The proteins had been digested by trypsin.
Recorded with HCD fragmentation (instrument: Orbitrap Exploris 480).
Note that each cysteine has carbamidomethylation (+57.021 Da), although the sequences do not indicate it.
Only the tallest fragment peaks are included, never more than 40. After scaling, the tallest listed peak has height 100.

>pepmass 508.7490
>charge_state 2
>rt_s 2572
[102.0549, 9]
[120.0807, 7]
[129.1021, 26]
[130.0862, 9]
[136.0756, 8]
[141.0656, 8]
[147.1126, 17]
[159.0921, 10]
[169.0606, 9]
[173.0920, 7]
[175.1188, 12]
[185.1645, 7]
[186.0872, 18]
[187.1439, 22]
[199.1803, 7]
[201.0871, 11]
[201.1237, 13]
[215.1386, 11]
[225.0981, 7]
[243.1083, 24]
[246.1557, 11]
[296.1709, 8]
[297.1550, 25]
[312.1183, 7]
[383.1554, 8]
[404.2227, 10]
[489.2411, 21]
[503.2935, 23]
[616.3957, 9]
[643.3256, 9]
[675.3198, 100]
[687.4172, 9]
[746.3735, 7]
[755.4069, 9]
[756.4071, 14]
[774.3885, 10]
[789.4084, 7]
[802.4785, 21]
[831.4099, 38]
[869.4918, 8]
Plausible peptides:
1) ANGVWNEAR (prob. 99%)
Modifications: none; Theoretical neutral mass: 1015.4835 Da; Error: -0.1 ppm; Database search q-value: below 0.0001; Measured neutral mass: 1015.483 Da; Stretches of unproven order: A1-N2, N6-E7
What each peak is: 675.3198: y5; 831.4099: y7; 243.1083: b3; 489.2411: y4; 186.0872: b2; 175.1188: y1; 201.0871: internal EA; 246.1557: y2; 774.3885: y6; 159.0921: immonium W; 102.0549: immonium E; 169.0606: b2-NH3; 173.0920: internal EA-CO; 225.0981: b3-H2O